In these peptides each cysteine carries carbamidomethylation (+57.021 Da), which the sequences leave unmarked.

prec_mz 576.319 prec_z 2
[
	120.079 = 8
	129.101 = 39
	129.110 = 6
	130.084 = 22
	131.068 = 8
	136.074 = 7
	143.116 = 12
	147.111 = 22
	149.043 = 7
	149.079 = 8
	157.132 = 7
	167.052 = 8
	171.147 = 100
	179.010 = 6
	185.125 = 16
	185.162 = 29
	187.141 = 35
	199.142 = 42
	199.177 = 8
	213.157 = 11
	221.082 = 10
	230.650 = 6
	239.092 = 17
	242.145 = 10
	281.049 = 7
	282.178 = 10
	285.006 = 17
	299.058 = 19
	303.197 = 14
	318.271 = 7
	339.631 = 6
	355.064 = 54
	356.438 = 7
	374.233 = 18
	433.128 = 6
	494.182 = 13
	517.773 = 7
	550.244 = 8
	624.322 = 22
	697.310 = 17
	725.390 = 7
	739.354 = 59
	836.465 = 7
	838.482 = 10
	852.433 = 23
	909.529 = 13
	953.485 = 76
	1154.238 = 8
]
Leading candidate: VVTIDSYAGVK
Match confidence: 99%
Could also be: nothing close
Monoisotopic mass: 1150.6234 Da
Bond coverage: 7 of 10
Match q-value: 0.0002
Order taken from the database: S6-Y7, G9-V10
Annotation:
129.10,y1-H2O
130.08,y1-NH3
136.07,immonium Y
147.11,y1
171.15,a2
199.14,b2
282.18,b3-H2O
303.20,y3
374.23,y4
517.77,y10-H2O^2+
624.32,y6
739.35,y7
852.43,y8
953.49,y9

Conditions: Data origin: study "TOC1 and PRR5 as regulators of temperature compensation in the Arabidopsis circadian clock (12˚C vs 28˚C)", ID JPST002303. Organism: Arabidopsis thaliana. Proteolysis was carried out with trypsin. How were the spectra acquired? On Orbitrap Exploris 480, using HCD.